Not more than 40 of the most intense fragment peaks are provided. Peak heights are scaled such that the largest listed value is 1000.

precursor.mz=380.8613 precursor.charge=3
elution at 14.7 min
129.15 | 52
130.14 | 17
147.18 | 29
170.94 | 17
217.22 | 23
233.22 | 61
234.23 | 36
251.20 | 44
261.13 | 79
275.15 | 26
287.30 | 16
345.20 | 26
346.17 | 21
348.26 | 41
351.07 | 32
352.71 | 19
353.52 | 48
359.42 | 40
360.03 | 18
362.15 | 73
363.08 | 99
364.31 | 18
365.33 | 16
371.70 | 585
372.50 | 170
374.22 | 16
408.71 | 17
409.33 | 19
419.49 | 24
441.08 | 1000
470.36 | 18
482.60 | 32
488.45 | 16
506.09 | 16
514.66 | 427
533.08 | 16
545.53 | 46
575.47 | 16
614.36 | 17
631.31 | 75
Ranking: {"IFAM(+15.99)NESGKK": "95%"}
Mods: oxidation on M4
Precursor error: -2.1 ppm
Bonds covered: 4 of 9
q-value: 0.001
Source protein: Small ribosomal subunit protein uS19 (rpsS, Q8A480)
Position in protein: 19-28
Protein's organism: Bacteroides thetaiotaomicron
Observed mass: 1139.562 Da
Fragment assignments: 147.18 [y1], 233.22 [a2], 261.13 [b2], 275.15 [y2], 441.08 [y8++], 514.66 [y9++]

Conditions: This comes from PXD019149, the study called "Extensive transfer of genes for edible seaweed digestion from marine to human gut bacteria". Taxon: Bacteroides thetaiotaomicron. Bacteroides thetaiotaomicron strain 3731 was grown on seaweed-derived carrageenan or galactose as the sole carbon source, in triplicate. Soluble, secreted and membrane proteomes were enriched and analysed by LC-MS/MS to find proteins used in seaweed polysaccharide degradation. Experimental condition: strain: 3731. The sample was digested using trypsin. Precursors were fragmented using CID; instrument: LTQ Orbitrap Classic. Fragments were measured at unit resolution, so match them within 0.5 m/z.